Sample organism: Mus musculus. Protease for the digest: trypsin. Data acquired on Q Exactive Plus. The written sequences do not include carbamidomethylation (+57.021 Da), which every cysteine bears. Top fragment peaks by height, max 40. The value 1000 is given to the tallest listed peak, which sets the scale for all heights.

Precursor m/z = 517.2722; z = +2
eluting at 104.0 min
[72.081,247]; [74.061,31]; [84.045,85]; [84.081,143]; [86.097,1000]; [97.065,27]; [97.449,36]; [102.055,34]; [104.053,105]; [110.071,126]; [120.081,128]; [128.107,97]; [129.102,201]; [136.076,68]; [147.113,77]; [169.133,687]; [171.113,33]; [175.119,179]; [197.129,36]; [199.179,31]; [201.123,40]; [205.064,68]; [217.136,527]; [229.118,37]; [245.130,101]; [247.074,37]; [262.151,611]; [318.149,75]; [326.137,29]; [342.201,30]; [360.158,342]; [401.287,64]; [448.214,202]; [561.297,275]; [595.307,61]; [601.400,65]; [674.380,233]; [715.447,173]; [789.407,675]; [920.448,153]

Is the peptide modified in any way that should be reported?
No, there is none to report.

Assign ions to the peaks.
86.097 is Imm-L/I, 104.053 is Imm-M, 175.119 is y1, 201.123 is internal DL-CO, 217.136 is a2, 229.118 is internal DL, 245.130 is b2, 247.074 is internal MD, 262.151 is y2, 342.201 is internal DLL, 360.158 is b3, 448.214 is y4, 561.297 is y5, 674.380 is y6, 789.407 is y7, 920.448 is y8

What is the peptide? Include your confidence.
1) LMDLLADSR (prob. 99%)

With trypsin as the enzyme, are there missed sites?
Zero missed sites.

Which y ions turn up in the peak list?
y1, y2, y4, y5, y6, y7 and y8.

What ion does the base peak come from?
Peak m/z 86.097 -> Imm-L/I: the immonium ion of leucine or isoleucine.